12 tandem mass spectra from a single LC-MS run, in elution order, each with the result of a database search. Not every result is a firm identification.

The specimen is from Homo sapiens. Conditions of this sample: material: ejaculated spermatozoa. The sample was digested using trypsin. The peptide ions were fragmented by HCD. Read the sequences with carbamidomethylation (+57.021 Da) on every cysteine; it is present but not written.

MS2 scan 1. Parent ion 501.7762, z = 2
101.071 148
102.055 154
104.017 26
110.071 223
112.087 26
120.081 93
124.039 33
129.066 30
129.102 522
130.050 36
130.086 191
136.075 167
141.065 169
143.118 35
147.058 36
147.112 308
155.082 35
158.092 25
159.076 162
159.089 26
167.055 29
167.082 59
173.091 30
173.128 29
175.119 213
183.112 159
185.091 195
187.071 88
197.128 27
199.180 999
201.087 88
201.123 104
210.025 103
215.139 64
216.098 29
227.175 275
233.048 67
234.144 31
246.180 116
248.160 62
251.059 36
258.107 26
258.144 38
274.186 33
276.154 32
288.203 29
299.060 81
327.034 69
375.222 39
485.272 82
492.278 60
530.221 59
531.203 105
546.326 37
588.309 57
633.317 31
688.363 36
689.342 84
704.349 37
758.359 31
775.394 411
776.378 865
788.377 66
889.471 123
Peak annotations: y(1) +K at 147.112; y(2) +V at 246.180; y(3) +E at 375.222; y(6) +GQ(+0.98)Q at 689.342; y(7) +S at 776.378; b(2) +LL at 227.175; y(1)-H2O at 129.102; y(1)-NH3 at 130.086; y(4)-H2O at 485.272; y(7)-H2O at 758.359; a(2) at 199.180; GQ(+0.98)-CO internal at 159.076; LS-CO internal at 173.128; LS-H2O internal at 183.112; GQ(+0.98) internal at 187.071; LS internal at 201.123; Q(+0.98)Q internal at 258.107; LSG internal at 258.144; imm. Q at 101.071; imm. E at 102.055
Suggested sequence: LLSGQ(+0.98)QEVK
Posterior probability: 85%
Could also be: LLSGQQ(+0.98)EVK, probability 15%
Precursor error: -1.5 ppm | Precursor neutral mass: 1001.538 Da

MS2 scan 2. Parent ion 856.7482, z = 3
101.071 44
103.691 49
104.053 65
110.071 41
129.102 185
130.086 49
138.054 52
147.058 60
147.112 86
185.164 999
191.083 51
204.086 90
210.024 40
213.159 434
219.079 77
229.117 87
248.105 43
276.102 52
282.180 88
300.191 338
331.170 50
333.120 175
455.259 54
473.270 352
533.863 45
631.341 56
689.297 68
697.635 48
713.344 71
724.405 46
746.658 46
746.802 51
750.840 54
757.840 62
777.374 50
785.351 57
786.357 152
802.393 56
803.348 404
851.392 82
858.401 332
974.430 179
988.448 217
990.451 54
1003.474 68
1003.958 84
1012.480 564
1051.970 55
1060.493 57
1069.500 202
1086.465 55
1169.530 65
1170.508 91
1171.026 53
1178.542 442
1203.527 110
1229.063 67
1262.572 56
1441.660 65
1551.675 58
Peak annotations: y(1) +K at 147.112; y(4) +PTQ at 473.270; y(6) +GT at 631.341; y(13) at 1441.660; y(18)^2 at 1012.480; y(19)^2 +N at 1069.500; y(21)^2 +SM at 1178.542; b(2) +LV at 213.159; b(3) +S at 300.191; y(1)-H2O at 129.102; y(1)-NH3 at 130.086; y(4)-H2O at 455.259; y(18)-H2O^2 at 1003.474; y(18)-NH3^2 at 1003.958; y(19)-H2O^2 at 1060.493; y(21)-H2O^2 at 1169.530; b(3)-H2O at 282.180; a(2) at 185.164; SM-CO internal at 191.083; SM internal at 219.079; VE internal at 229.117; SMN internal at 333.120; imm. Q at 101.071; imm. M at 104.053; imm. H at 110.071
Suggested sequence: LVSMNPVEKEHTSQNNEGTPTQK
Posterior probability: 90%
Could also be: none in contention
Precursor error: -2.3 ppm | Precursor neutral mass: 2567.223 Da

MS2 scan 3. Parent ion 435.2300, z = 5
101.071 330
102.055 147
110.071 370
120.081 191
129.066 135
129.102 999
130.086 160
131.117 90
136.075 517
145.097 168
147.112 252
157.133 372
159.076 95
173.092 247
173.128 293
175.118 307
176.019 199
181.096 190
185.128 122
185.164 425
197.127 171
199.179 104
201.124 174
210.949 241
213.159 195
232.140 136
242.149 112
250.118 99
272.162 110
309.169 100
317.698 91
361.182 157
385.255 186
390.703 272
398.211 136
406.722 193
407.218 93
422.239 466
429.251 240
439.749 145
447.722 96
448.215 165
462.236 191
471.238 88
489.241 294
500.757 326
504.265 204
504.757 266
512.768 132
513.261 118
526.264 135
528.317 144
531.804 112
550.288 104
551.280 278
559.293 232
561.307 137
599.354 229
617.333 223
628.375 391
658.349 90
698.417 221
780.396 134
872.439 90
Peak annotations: y(1) +R at 175.118; y(2) +G at 232.140; y(3) +E at 361.182; y(3)^2 at 181.096; y(4) +Q at 489.241; y(5) +K at 617.333; y(5)^2 at 309.169; y(6) +Y at 780.396; y(6)^2 at 390.703; y(7)^2 +N(+0.98) at 448.215; y(8)^2 +L at 504.757; y(9)^2 +L at 561.307; b(8)^2 at 398.211; b(9)^2 +Q at 462.236; b(10)^2 +Q at 526.264; imm. Q at 101.071; imm. E at 102.055; imm. H at 110.071; imm. Y at 136.075
Suggested sequence: SKQHLGGSQQLLN(+0.98)YKQEGR
Posterior probability: 85%
Could also be: SKQHLGGSQQLLNYKQEGR with an M+1 precursor, probability 5%
Precursor error: +2.4 ppm | Precursor neutral mass: 2171.114 Da

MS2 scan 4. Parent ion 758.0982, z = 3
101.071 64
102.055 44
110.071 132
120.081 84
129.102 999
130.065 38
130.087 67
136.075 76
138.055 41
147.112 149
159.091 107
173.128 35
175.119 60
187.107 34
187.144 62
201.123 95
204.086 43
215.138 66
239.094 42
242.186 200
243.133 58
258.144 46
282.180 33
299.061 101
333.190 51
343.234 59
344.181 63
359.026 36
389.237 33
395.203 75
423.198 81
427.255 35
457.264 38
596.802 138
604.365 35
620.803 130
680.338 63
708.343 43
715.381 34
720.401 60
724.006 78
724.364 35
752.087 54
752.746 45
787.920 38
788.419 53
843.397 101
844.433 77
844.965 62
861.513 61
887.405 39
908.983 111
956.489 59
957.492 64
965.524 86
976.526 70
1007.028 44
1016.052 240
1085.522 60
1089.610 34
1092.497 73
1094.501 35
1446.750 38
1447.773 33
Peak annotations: y(1) +K at 147.112; y(3) +LE at 389.237; y(5) +SK at 604.365; y(8) +DEK at 976.526; y(9) +L at 1089.610; y(14)^2 at 787.920; y(16)^2 +EI at 908.983; y(17)^2 +I at 965.524; y(18)^2 +T at 1016.052; y(19)^3 +K at 720.401; b(2) +LK at 242.186; b(3) +T at 343.234; y(1)-H2O at 129.102; y(1)-NH3 at 130.087; y(2)-H2O at 258.144; y(13)-NH3^2 at 715.381; precursor-H2O^3 at 752.087; TIE internal at 344.181; TIEI internal at 457.264; imm. Q at 101.071; imm. E at 102.055; y(14)^2 13C at 788.419
Suggested sequence: LKTIEIQATNALDEKSKLEK
Posterior probability: 99%
Could also be: none in contention
Precursor error: +1.8 ppm | Precursor neutral mass: 2271.273 Da

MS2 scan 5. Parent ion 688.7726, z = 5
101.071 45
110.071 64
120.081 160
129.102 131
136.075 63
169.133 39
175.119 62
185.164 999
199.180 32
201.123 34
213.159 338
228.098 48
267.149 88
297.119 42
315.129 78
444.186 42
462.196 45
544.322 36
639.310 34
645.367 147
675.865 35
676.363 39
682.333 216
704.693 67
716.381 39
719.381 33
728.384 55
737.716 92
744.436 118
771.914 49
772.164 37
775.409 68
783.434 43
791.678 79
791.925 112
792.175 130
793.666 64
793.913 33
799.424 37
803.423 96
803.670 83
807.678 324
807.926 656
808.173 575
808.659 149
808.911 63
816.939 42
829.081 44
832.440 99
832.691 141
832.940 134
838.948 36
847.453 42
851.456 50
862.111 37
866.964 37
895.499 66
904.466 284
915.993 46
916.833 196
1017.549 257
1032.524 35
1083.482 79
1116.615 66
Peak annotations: y(1) +R at 175.119; y(4) +QQL at 544.322; y(5) +T at 645.367; y(6) +V at 744.436; y(7) +C at 904.466; y(8) +L at 1017.549; y(9) +V at 1116.615; y(11)^2 +PH at 675.865; y(12)^2 +S at 719.381; y(13)^2 +K at 783.434; y(14)^2 +Q at 847.453; y(15)^2 +H at 915.993; y(21)^3 at 851.456; y(23)^3 +PV at 916.833; b(2) +IV at 213.159; b(21)^3 at 775.409; y(14)-NH3^2 at 838.948; a(2) at 185.164; VT internal at 201.123; imm. Q at 101.071; imm. H at 110.071; imm. F at 120.081; imm. Y at 136.075; y(11)^2 13C at 676.363
Suggested sequence: IVGSTSFPVKAYVM(+15.99)LHQKSPHVLCVTQQLR
Posterior probability: 99%
Could also be: none in contention
Precursor error: -0.1 ppm | Precursor neutral mass: 3438.827 Da

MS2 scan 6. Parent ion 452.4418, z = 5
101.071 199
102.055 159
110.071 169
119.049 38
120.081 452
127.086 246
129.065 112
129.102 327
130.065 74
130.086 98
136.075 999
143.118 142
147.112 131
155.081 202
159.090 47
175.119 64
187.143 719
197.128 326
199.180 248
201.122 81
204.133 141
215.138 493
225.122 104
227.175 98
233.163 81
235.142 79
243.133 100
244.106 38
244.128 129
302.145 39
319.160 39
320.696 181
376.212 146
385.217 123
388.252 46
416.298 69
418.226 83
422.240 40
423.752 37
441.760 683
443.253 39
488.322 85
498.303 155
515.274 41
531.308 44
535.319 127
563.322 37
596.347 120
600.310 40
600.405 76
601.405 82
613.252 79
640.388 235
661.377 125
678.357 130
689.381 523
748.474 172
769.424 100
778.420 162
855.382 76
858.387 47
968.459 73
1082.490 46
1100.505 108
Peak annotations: y(1) +K at 147.112; y(3) +LR at 416.298; y(5) +SH at 640.388; y(5)^2 at 320.696; y(6) +E at 769.424; y(6)^2 at 385.217; y(7)^2 +L at 441.760; y(8)^2 +L at 498.303; b(2) +EL at 243.133; b(9) at 1100.505; y(1)-H2O at 129.102; y(1)-NH3 at 130.086; y(6)-H2O^2 at 376.212; b(2)-H2O at 225.122; b(7)-H2O at 855.382; b(8)-H2O at 968.459; b(9)-H2O at 1082.490; a(1) at 102.055; a(2) at 215.138; LL-CO internal at 199.180; LL internal at 227.175; imm. H at 110.071; imm. Y at 136.075
Suggested sequence: ELEETRDLNYLLESHLRK
Posterior probability: 90%
Could also be: none in contention
Precursor error: +1.0 ppm | Precursor neutral mass: 2257.173 Da

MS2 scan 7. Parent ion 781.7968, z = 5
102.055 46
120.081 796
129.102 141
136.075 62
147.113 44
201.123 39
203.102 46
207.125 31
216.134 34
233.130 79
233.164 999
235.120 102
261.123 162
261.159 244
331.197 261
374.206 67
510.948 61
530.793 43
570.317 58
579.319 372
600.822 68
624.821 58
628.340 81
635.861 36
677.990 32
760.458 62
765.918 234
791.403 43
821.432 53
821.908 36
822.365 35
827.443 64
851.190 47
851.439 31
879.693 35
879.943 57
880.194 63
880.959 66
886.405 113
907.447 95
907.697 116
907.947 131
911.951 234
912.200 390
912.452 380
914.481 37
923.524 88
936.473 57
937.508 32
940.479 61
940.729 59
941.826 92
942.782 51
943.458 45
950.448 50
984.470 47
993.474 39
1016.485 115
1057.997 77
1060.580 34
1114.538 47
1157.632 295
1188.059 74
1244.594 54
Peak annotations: y(1) +K at 147.113; y(3) +PS at 331.197; y(7) at 760.458; y(8) +Y at 923.524; y(9) +H at 1060.580; y(9)^2 at 530.793; y(10) +P at 1157.632; y(10)^2 at 579.319; y(11)^2 +I at 635.861; y(13)^2 +PY at 765.918; y(13)^3 at 510.948; y(15)^2 +TE at 880.959; y(16)^2 +L at 937.508; y(24)^3 at 941.826; b(2) +FI at 261.159; b(17)^2 at 1016.485; b(17)^3 at 677.990; b(20)^2 +LTE at 1188.059; y(1)-H2O at 129.102; y(2)-H2O at 216.134; y(10)-H2O^2 at 570.317; y(14)-H2O^2 at 821.432; b(16)-NH3^2 at 950.448; b(19)-H2O^2 at 1114.538; a(2) at 233.164; SL internal at 201.123; PH-CO internal at 207.125; PY-CO internal at 233.130; PH internal at 235.120; PY internal at 261.123; PYI internal at 374.206; imm. E at 102.055; imm. F at 120.081; imm. Y at 136.075
Suggested sequence: FIEDFSQSKPPRVPCQDLTEPYIPHYTSLKPSK
Posterior probability: 90%
Could also be: none in contention
Precursor error: -0.8 ppm | Precursor neutral mass: 3903.948 Da

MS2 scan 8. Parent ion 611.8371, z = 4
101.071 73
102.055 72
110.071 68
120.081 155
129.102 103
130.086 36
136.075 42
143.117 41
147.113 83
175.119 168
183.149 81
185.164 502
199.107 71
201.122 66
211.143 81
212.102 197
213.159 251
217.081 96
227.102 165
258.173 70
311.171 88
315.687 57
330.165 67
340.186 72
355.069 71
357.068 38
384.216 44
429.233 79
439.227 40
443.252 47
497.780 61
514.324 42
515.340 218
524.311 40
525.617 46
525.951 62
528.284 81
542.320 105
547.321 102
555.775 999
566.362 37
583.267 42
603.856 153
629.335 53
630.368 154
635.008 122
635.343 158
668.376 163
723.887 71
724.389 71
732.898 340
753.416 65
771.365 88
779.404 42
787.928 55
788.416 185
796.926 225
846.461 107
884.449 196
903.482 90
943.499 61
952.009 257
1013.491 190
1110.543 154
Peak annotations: y(1) +R at 175.119; y(4) +ALR at 515.340; y(4)^2 at 258.173; y(5) +N(+0.98) at 630.368; y(5)^2 at 315.687; y(6)^2 +H at 384.216; y(8)^2 +NI at 497.780; y(10)^2 +IV at 603.856; y(11)^2 +E at 668.376; y(12)^2 +E at 732.898; y(13)^2 +Q at 796.926; y(14)^2 +V at 846.461; y(15)^2 +N at 903.482; y(16)^2 +P at 952.009; y(16)^3 at 635.008; b(2) +LV at 213.159; b(4) +TD at 429.233; b(5) +L at 542.320; b(7) +PN at 753.416; y(12)-H2O^2 at 723.887; y(12)-NH3^2 at 724.389; y(13)-H2O^2 at 787.928; y(13)-NH3^2 at 788.416; y(16)-NH3^2 at 943.499; b(5)-H2O at 524.311; a(2) at 185.164; a(5) at 514.324; LP-CO internal at 183.149; VT internal at 201.122; LP internal at 211.143; PN internal at 212.102; TD internal at 217.081; PNV internal at 311.171; TDL internal at 330.165; PNVQ internal at 439.227; imm. Q at 101.071; imm. E at 102.055; imm. H at 110.071; y(16)^3 13C at 635.343
Suggested sequence: LVTDLPNVQEEIVNIHN(+0.98)ALRR
Posterior probability: 99%
Could also be: none in contention
Precursor error: +0.4 ppm | Precursor neutral mass: 2443.319 Da

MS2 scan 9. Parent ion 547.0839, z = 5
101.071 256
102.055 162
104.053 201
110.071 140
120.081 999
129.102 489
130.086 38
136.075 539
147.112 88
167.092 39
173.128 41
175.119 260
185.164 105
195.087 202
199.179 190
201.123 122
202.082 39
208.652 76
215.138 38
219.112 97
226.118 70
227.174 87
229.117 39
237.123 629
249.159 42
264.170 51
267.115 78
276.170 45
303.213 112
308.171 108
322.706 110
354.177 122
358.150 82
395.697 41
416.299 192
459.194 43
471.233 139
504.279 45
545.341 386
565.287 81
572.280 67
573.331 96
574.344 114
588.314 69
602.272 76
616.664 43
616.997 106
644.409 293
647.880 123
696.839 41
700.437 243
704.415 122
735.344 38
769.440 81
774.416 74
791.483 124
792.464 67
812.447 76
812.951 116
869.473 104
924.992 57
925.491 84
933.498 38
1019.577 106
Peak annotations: y(1) +R at 175.119; y(2) +K at 303.213; y(3) +L at 416.299; y(3)^2 at 208.652; y(4) +E at 545.341; y(5) +V at 644.409; y(5)^2 at 322.706; y(6) +F at 791.483; y(8) +DL at 1019.577; y(9)^2 +K at 574.344; y(10)^2 +F at 647.880; y(11)^2 +L at 704.415; y(13)^2 +SE at 812.447; y(14)^2 +N at 869.473; y(15)^2 +Q at 933.498; b(4) at 459.194; b(5) +L at 572.280; b(6) +Y at 735.344; y(4)-H2O^2 at 264.170; y(15)-NH3^2 at 924.992; a(2) at 237.123; GH-CO internal at 167.092; GH internal at 195.087; DL-CO internal at 201.123; NS internal at 202.082; DL internal at 229.117; FK internal at 276.170; GHL internal at 308.171; YGH internal at 358.150; YGHL internal at 471.233; LFKD internal at 504.279; imm. Q at 101.071; imm. E at 102.055; imm. M at 104.053; imm. H at 110.071; imm. F at 120.081; imm. Y at 136.075; y(13)^2 13C at 812.951; y(15)-NH3^2 13C at 925.491
Suggested sequence: TYGHLYMQNSELFKDLFVELKR
Posterior probability: 99%
Could also be: none in contention
Precursor error: -0.3 ppm | Precursor neutral mass: 2730.383 Da

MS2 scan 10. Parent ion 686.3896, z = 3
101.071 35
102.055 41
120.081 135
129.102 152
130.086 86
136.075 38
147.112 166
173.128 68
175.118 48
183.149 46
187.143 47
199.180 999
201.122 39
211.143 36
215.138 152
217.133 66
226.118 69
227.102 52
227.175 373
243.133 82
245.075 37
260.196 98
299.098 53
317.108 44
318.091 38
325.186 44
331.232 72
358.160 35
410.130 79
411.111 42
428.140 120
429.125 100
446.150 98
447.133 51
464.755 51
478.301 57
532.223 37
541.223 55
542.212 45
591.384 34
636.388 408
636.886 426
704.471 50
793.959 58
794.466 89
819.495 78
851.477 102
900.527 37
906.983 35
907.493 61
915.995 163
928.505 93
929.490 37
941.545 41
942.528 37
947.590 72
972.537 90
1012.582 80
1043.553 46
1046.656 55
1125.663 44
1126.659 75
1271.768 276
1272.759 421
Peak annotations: y(1) +K at 147.112; y(2) +I at 260.196; y(3) +A at 331.232; y(4) +F at 478.301; y(5) +I at 591.384; y(6) +I at 704.471; y(7) +D at 819.495; y(8) +K at 947.590; y(9) +V at 1046.656; y(11) +PQ at 1271.768; y(11)^2 at 636.388; y(14)^2 +N(+0.98)SI at 793.959; y(15)^2 +D at 851.477; y(16)^2 +E at 915.995; y(17)^2 +L at 972.537; b(2) +IL at 227.175; y(1)-H2O at 129.102; y(1)-NH3 at 130.086; y(16)-H2O^2 at 906.983; a(2) at 199.180; SI-CO internal at 173.128; IP-CO internal at 183.149; SI internal at 201.122; IP internal at 211.143; LE-CO internal at 215.138; PQ internal at 226.118; LE internal at 243.133; ED internal at 245.075; DN(+0.98)S internal at 318.091; PQV internal at 325.186; LED internal at 358.160; EDN(+0.98)S internal at 447.133; imm. Q at 101.071; imm. E at 102.055; imm. F at 120.081; y(11)^2 13C at 636.886; y(14)^2 13C at 794.466
Suggested sequence: ILEDN(+0.98)SIPQVKDIIFAIK
Posterior probability: 85%
Could also be: ILEDNSIPQ(+0.98)VKDIIFAIK, probability 15%
Precursor error: +0.7 ppm | Precursor neutral mass: 2056.147 Da

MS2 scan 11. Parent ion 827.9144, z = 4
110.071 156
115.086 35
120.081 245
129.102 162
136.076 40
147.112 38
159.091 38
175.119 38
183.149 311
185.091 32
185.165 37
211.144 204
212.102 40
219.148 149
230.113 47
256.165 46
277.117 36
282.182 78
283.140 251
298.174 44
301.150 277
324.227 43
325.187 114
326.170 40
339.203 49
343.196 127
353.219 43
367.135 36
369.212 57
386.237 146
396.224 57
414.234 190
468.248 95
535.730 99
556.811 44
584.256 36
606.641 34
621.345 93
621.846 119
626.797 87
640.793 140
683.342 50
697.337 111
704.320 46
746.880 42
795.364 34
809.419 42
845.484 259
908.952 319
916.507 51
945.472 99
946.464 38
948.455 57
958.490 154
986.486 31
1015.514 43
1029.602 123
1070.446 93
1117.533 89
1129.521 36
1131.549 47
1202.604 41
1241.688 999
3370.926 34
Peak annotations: y(1) +K at 147.112; y(7) at 945.472; y(8) +W at 1131.549; y(9) +A at 1202.604; y(14)^2 at 908.952; y(15)^2 +V at 958.490; b(3) +NN(+0.98)H at 367.135; b(9) at 1070.446; b(9)^2 at 535.730; b(10)^2 +P at 584.256; b(11)^2 +I at 640.793; b(12)^2 +L at 697.337; b(13)^2 +V at 746.880; y(1)-H2O at 129.102; y(12)-NH3^2 at 795.364; PIL internal at 324.227; DPI internal at 326.170; PLQ internal at 339.203; PLQE internal at 468.248; PSKFED internal at 704.320; imm. H at 110.071; imm. F at 120.081; imm. Y at 136.076; imm. W at 159.091
Suggested sequence: NN(+0.98)HPSKFEDPILVPLQEFAWHQYLQEK
Posterior probability: 55%
Could also be: N(+0.98)NHPSKFEDPILVPLQEFAWHQYLQEK, probability 30%
Precursor neutral mass: 3307.628 Da

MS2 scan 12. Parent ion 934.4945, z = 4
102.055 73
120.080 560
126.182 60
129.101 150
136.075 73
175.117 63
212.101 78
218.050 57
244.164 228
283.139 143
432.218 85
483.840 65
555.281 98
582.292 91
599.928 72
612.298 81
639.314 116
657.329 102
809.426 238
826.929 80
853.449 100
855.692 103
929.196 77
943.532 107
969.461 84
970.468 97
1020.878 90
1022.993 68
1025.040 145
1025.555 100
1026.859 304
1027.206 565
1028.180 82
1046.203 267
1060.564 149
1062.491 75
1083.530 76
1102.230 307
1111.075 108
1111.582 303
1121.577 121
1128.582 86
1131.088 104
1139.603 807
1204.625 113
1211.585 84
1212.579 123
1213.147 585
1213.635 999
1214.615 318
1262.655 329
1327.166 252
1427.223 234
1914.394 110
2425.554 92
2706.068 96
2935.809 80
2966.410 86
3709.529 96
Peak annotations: y(2) +PK at 244.164; y(17)^2 at 943.532; y(18)^2 +Y at 1025.040; y(19)^2 +A at 1060.564; y(20)^2 +T at 1111.075; y(21)^2 +G at 1139.603; y(22)^2 +F at 1213.147; y(23)^2 +V at 1262.655; y(24)^2 +E at 1327.166; y(26)^2 +SL at 1427.223; y(29)^3 +PGA at 1026.859; b(5) at 432.218; b(8) +PAG at 657.329; b(12) at 969.461; b(14) +LE at 1211.585; y(1)-H2O at 129.101; y(21)-NH3^2 at 1131.088; y(22)-NH3^2 at 1204.625; b(7)-H2O at 582.292; b(8)-H2O at 639.314; GGP internal at 212.101; imm. E at 102.055; imm. F at 120.080; imm. Y at 136.075; b(12) 13C at 970.468; b(14) 13C at 1212.579
Suggested sequence: LGFGGPAGPGASLEVFGTAYCTALYLRQRLAGAPAPK
Posterior probability: 90%
Could also be: none in contention
Precursor error: +2.3 ppm | Precursor neutral mass: 3733.949 Da